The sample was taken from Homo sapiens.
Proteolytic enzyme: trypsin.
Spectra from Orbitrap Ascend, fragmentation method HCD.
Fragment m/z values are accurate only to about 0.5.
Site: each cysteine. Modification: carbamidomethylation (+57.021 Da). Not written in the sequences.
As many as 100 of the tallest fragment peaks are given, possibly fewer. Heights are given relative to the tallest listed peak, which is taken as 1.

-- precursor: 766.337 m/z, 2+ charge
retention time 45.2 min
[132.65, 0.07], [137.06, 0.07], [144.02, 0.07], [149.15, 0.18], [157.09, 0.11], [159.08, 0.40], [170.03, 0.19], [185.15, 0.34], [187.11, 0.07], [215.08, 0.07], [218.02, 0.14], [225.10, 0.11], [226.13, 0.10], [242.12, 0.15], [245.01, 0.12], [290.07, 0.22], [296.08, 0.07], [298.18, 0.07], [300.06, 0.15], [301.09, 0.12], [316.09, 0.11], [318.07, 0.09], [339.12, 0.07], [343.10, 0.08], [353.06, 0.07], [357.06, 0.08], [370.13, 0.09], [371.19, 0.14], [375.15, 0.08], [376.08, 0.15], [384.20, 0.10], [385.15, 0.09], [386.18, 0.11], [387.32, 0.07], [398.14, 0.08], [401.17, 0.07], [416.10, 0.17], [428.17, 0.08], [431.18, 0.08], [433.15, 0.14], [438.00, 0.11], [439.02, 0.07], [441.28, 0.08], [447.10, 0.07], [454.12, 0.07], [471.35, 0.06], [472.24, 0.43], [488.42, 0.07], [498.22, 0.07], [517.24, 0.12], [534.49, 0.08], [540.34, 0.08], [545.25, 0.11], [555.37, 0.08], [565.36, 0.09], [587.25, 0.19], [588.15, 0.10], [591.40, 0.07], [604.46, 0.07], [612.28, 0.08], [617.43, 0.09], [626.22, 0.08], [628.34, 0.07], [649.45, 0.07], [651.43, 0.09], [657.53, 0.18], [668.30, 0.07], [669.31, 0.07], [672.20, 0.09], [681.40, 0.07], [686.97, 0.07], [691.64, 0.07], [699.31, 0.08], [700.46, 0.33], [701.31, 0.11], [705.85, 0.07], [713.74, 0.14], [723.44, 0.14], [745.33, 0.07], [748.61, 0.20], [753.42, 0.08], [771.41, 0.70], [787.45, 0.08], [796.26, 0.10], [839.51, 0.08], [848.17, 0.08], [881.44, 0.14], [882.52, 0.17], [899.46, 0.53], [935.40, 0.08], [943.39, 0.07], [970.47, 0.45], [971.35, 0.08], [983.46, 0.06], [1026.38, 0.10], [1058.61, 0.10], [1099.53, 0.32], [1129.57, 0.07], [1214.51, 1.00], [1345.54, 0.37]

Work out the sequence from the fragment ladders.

Given a precursor m/z of 766.337 and a charge of 2+, the neutral mass equals 1530.659 Da.

We read the y series from the C-terminus, starting from water plus a proton (19.018):
y ion 185.15: +166.13 = an unread stretch
y ion 371.19: +186.04 = a gap that may be W, or A + D, or E + G, or S + V (this step gives no order)
y ion 472.24: +101.05 = T
y ion 587.25: +115.01 = D
y ion 700.46: +113.21 = L/I
y ion 771.41: +70.95 = A
y ion 899.46: +128.05 = K/Q
y ion 970.47: +71.01 = A
y ion 1099.53: +129.06 = E
y ion 1214.51: +114.98 = D
y ion 1345.54: +131.03 = M
Beyond the last y ion, up to the whole peptide (MH+): 186.13 = W

b series, N-terminal end first, starting from the mass of a proton (1.007):
b2 318.07: +317.06 = a gap that may be M + W (this step gives no order)
b3 433.15: +115.08 = D

From these steps alone: WMDEA(K/Q)ALDT[186.04 Da][166.13 Da]. I and L are not distinguished.

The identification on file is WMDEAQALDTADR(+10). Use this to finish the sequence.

186.04 Da is AD, whose residues add up to 186.064.
166.13 Da is R(+10), whose residues add up to 166.109.
Its calculated mass is 1530.665 Da, and the precursor gives 1530.659.

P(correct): 99%
Marked peaks:
185.15 y1
371.19 y3
472.24 y4
587.25 y5
700.46 y6
771.41 y7
386.18 y7++
899.46 y8
970.47 y9
1099.53 y10
1214.51 y11
1345.54 y12
318.07 b2
433.15 b3
753.42 y7-H2O
881.44 y8-H2O
290.07 a2
300.06 y2 or b2-H2O
701.31 y6 isotope
971.35 y9 isotope